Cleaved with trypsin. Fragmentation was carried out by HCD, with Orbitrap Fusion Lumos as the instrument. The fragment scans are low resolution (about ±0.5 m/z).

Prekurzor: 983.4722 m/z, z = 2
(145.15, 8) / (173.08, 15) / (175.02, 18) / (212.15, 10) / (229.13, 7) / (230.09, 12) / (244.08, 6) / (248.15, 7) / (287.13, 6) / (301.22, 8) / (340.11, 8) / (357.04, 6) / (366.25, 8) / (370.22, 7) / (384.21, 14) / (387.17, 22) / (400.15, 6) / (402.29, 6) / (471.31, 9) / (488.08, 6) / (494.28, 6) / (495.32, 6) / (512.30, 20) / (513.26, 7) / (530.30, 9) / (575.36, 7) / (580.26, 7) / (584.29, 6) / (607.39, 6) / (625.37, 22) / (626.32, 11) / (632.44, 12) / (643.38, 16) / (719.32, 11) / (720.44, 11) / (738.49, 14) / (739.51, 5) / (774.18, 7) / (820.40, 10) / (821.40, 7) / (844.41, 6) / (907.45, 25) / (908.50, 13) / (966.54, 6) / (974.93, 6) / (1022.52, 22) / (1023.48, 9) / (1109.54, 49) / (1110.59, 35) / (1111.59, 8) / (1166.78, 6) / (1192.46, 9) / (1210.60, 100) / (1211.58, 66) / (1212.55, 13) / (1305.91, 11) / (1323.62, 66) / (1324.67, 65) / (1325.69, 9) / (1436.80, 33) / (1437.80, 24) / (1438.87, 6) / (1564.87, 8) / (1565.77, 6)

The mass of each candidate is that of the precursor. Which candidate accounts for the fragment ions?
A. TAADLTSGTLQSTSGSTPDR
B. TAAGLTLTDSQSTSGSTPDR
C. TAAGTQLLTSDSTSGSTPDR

Option: C; peptide: TAAGTQLLTSDSTSGSTPDR.

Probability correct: 0.99
Assigned peaks:
a2: 145.15
b2: 173.08
y1: 175.02
b3: 244.08
b4: 301.22
y3-NH3: 370.22
b5-H2O: 384.21
y3: 387.17
b5: 402.29
y4-NH3: 471.31
b6-H2O: 512.30
b6: 530.30
y5: 575.36
b7-H2O: 625.37
y6: 632.44
b7: 643.38
y7: 719.32
b8-H2O: 738.49
y8: 820.40
y8 iso1: 821.40
y9: 907.45
y9 iso1: 908.50
y10: 1022.52
y10 iso1: 1023.48
y11: 1109.54
y11 iso1: 1110.59
y12-H2O: 1192.46
y12: 1210.60
y12 iso1: 1211.58
y13: 1323.62
y13 iso1: 1324.67
y14: 1436.80
y14 iso1: 1437.80
y15: 1564.87
y15 iso1: 1565.77